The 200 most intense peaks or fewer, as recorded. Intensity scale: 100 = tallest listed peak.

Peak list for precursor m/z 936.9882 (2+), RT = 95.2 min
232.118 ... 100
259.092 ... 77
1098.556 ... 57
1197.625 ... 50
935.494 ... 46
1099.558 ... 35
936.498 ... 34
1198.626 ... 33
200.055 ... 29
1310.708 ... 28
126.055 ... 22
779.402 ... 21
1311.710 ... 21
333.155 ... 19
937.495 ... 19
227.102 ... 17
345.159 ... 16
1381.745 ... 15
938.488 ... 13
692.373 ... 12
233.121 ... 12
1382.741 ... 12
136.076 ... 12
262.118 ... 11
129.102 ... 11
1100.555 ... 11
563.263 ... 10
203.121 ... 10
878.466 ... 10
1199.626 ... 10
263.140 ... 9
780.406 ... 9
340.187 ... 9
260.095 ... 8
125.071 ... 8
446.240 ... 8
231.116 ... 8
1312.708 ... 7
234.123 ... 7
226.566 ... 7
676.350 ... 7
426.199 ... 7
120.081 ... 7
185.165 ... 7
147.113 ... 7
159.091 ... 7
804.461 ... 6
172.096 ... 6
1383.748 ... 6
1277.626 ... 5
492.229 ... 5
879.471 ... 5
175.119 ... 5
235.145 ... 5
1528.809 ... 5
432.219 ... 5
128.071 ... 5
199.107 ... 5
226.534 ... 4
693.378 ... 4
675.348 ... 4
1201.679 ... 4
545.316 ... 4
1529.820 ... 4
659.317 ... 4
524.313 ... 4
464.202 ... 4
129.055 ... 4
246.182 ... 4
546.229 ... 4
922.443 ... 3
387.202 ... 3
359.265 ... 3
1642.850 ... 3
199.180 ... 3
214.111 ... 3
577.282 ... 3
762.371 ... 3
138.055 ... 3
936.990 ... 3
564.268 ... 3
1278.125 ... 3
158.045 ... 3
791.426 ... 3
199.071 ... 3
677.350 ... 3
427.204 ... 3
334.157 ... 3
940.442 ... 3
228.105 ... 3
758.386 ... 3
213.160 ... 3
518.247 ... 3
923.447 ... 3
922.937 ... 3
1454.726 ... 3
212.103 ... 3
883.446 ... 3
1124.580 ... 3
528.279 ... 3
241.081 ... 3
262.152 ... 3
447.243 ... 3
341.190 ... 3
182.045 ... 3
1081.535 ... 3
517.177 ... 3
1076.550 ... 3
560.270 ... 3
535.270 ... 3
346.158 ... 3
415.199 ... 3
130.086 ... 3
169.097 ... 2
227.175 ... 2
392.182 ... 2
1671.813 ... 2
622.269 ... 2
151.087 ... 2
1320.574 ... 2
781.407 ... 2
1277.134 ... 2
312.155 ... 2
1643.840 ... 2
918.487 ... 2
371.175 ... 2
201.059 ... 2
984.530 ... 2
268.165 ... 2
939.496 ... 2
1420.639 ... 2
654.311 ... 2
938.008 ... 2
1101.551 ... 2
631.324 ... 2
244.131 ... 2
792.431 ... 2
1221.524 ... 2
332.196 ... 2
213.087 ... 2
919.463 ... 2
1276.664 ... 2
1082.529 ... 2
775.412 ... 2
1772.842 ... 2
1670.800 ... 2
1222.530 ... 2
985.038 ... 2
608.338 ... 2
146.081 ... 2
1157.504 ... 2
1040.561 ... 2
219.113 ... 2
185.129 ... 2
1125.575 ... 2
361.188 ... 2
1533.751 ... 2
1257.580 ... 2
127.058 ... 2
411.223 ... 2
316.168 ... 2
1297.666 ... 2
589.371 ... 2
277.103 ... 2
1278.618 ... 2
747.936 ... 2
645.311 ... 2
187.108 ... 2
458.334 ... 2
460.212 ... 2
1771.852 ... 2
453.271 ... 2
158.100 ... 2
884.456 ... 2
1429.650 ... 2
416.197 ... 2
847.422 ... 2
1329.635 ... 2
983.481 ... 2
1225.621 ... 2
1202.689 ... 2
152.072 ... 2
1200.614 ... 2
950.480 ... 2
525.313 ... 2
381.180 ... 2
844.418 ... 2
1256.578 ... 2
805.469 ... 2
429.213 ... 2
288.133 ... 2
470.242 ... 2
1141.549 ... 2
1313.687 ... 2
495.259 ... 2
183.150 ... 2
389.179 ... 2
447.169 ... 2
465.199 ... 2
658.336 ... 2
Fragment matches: 1098.556: y10, 1197.625: y11, 1099.558: y10 M+1, 1198.626: y11 M+1, 1310.708: y12, 779.402: y7, 1311.710: y12 M+1, 333.155: int NFA, 345.159: b3, 1381.745: y13, 692.373: y6, 1382.741: y13 M+1, 136.076: immonium Y, 1100.555: y10 M+2, 563.263: b5, 203.121: a2, 878.466: y8, 1199.626: y11 M+2, 780.406: y7 M+1, 446.240: int NFAI, 231.116: b2, 1312.708: y12 M+2, 676.350: b6, 120.081: immonium F, 1383.748: y13 M+2, 492.229: b4, 879.471: y8 M+1, 175.119: y1, 1528.809: y14, 693.378: y6 M+1, 675.348: y6-NH3, 1529.820: y14 M+1, 659.317: b6-NH3, 546.229: b5-NH3, 1642.850: y15, 762.371: y7-NH3, 936.990: precursor 2+, 564.268: b5 M+1, 677.350: b6 M+1, 334.157: int NFA M+1, 758.386: b7-NH3, 262.152: y2, 447.243: int NFAI M+1, 1081.535: y10-NH3, 1076.550: b10-H2O, 535.270: a5, 781.407: y7 M+2, 1643.840: y15 M+1, 1101.551: y10 M+3, 244.131: int GVS, 332.196: int FAI, 1082.529: y10-NH3 M+1, 775.412: b7, 361.188: int VNF, 658.336: b6-H2O
Candidate: MVNFAIVYGVSPYGLSR (prob. 99%)
Modified residues: none; Calculated mass: 1871.9604 Da; Precursor mass error: +0.8 ppm; Matched intensity: 40%; Bonds covered: 11 of 16; Source protein: DNA polymerase I (polA, H9UAM5); Neutral mass: 1871.962 Da; Residues whose order the peaks leave open: M1-V2, Y8-G9, P12-L15

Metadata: The material is from Fervidobacterium pennivorans DSM 9078. Sample details: strain: DSM 9078; genome: CP003260. The proteins underwent trypsin digestion. Source instrument: Orbitrap Exploris 480.